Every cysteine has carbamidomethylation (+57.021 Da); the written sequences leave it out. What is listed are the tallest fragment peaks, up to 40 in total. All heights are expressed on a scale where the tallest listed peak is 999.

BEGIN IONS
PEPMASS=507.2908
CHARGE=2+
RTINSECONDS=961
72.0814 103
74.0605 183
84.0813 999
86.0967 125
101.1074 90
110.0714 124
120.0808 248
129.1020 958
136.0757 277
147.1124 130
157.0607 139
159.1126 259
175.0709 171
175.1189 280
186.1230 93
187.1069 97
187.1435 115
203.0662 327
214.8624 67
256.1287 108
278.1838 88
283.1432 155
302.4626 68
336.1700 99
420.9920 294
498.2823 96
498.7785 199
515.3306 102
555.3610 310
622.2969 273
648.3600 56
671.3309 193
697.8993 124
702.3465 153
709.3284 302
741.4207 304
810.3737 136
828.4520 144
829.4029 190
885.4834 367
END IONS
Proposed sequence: KGSPEQVLR
Posterior probability: 99%
Mods: none | Calculated mass: 1012.5665 Da | Precursor mass error: +0.5 ppm | Intensity explained: 35% | Measured neutral mass: 1012.567 Da
Fragment matches: 72.0814 is imm. V; 84.0813 is imm. K-NH3; 86.0967 is imm. L/I; 101.1074 is a1; 175.1189 is y1; 186.1230 is b2; 256.1287 is b3-NH3; 498.2823 is prec-H2O++; 498.7785 is prec-NH3++; 515.3306 is y4; 741.4207 is y6; 828.4520 is y7; 885.4834 is y8

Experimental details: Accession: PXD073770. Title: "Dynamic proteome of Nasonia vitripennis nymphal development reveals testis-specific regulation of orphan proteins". The sample is from Nasonia vitripennis. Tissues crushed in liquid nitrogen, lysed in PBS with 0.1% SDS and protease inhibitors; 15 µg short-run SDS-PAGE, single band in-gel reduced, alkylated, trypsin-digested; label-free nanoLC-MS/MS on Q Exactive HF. Protease: trypsin. Spectra were acquired on Q Exactive HF.